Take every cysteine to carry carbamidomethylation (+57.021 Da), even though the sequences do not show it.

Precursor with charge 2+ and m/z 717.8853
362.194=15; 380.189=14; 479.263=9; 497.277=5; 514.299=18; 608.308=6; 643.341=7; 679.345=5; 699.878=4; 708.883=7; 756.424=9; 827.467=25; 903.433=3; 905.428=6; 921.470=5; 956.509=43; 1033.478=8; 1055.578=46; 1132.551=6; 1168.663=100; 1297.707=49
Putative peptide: HELVEAIEPLER
Posterior probability: 0.99
Precursor mass error: +3.2 ppm
Matched intensity: 86%
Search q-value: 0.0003
Observed mass: 1433.756 Da
Peaks accounted for:
* 479.263 = b4
* 497.277 = y4-17
* 514.299 = y4
* 608.308 = b5
* 643.341 = y5
* 679.345 = b6
* 708.883 = p-18^2
* 756.424 = y6
* 827.467 = y7
* 921.470 = b8
* 956.509 = y8
* 1055.578 = y9
* 1168.663 = y10
* 1297.707 = y11

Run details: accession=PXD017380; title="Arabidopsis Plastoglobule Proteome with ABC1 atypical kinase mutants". Species: Arabidopsis thaliana. The peptides result from digestion with trypsin. The mass spectrometer was Q Exactive.